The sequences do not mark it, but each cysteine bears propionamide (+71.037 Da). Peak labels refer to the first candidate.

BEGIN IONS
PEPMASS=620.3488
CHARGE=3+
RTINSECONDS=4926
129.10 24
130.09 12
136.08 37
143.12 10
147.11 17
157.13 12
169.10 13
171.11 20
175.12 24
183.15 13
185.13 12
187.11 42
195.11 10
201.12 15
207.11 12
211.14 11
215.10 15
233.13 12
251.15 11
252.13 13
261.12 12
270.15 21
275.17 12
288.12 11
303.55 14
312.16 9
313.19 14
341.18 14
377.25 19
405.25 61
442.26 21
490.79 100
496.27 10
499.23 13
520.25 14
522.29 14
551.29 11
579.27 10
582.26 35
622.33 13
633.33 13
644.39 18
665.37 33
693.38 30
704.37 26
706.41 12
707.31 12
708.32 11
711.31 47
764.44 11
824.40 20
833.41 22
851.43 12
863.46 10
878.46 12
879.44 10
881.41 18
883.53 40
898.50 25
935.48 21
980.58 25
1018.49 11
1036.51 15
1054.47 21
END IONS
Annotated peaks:
ion	m/z
y1+ +K	147.11
y2+ +Q	275.17
y8+	883.53
y8++	442.26
y9+ +P	980.58
y9++	490.79
y12++ +PPL	644.39
b2+ +DV	215.10
b3+ +P	312.16
y1-H2O+	129.10
y1-NH3+	130.09
a2+	187.11
int AIQ	313.19
int PPPL	405.25
int PAIE[+14.0157]A	496.27
int PPAIE[+14.0157]	522.29
int PYPPPL	665.37
Y immonium	136.08
Ranking: {"DVPYPPPLPPAIE[+14.0157]AIQK": "less likely"}
Measured neutral mass: 1858.025 Da

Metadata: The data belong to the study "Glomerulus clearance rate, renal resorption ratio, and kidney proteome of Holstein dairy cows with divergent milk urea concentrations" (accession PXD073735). The sample material stems from Bos taurus. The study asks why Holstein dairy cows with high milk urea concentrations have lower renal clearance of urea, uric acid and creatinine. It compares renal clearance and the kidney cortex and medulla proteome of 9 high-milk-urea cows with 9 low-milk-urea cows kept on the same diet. Experimental condition: strain: German Holstein; material: kidney cortex and medulla; medium: total mixed ration, 15% crude protein. Digest: trypsin. MS/MS acquired on Q Exactive HF.